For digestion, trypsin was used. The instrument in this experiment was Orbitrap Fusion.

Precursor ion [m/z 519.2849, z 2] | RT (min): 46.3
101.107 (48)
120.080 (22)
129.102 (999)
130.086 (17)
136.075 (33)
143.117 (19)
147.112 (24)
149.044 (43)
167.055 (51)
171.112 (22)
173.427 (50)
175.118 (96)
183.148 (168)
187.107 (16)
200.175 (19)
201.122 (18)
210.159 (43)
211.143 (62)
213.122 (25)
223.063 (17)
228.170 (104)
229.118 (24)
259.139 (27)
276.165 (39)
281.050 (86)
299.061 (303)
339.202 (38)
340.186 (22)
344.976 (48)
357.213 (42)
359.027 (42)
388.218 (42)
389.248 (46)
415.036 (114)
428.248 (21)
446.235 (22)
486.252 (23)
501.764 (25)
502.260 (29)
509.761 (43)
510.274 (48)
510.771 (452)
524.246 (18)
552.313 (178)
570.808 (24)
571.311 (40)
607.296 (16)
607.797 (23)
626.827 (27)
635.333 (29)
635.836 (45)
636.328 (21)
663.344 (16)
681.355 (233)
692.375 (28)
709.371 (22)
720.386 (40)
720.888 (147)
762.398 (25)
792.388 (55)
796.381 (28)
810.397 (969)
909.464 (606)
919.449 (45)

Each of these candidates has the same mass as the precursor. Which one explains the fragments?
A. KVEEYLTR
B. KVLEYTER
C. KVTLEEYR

A fits best.

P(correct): 99%
Explained peaks:
  101.107 a1
  136.075 imm(Y)
  175.118 y1
  200.175 a2
  201.122 internal VE-CO
  210.159 b2-H2O
  211.143 b2-NH3
  228.170 b2
  229.118 internal VE
  259.139 y2-NH3
  276.165 y2
  339.202 b3-H2O
  340.186 b3-NH3
  357.213 b3
  389.248 y3
  446.235 y7-H2O++
  486.252 b4
  510.274 precursor-H2O++
  510.771 precursor-NH3++
  552.313 y4
  663.344 y5-H2O
  681.355 y5
  762.398 b6
  792.388 y6-H2O
  810.397 y6
  909.464 y7